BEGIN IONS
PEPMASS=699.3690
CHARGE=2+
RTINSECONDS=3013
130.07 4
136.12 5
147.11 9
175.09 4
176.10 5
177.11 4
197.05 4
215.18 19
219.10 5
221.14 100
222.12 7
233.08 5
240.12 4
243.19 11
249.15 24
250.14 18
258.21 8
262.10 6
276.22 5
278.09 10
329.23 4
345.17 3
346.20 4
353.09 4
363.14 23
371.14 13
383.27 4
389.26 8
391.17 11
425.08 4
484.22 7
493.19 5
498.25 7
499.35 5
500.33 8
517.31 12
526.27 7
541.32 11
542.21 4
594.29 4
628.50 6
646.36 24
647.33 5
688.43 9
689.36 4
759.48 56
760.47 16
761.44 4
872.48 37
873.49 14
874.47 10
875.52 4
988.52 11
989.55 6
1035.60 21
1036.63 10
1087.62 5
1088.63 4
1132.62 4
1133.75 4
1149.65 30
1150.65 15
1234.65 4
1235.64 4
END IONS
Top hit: TFNYIIEQLEK, probability 99%
Elemental formula: C65H100N14O20
Cleavages seen: 9 of 10
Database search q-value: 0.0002
Source protein: Pyridoxal-5'-phosphate-dependent protein beta subunit (Ccel_0413, B8I5Y0)
Residues: 52-62
Order not fixed by the main ion series: T1-F2
Fragment annotation:
147.11 y1 +K
276.22 y2 +E
389.26 y3 +L
517.31 y4 +Q
646.36 y5 +E
759.48 y6 +I
872.48 y7 +I
1035.60 y8 +Y
1149.65 y9 +N
249.15 b2 +TF
363.14 b3 +N
526.27 b4 +Y
130.07 y1-NH3
258.21 y2-H2O
500.33 y4-NH3
1132.62 y9-NH3
345.17 b3-H2O
346.20 b3-NH3
1234.65 b10-NH3
221.14 a2
498.25 a4
136.12 imm. Y
647.33 y5 iso1
760.47 y6 iso1
873.49 y7 iso1
1036.63 y8 iso1
1133.75 y9-NH3 iso1
1150.65 y9 iso1

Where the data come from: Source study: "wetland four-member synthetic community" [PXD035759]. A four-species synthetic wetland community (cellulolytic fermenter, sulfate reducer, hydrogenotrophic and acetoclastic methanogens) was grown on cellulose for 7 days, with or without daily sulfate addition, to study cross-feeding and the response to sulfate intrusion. Recorded for this sample: organism: Ruminiclostridium cellulolyticum + Desulfovibrio vulgaris + Methanospirillum hungatei + Methanosaeta concilii; strain: H10 + Hildenborough + JF-1 + GP6; material: cells (quad-culture cell pellet); medium: modified VM medium with 10 g/L cellulose. enzyme=trypsin. Fragmentation was carried out by HCD, with LTQ Orbitrap Elite as the instrument. The fragment scans are low resolution (about ±0.5 m/z).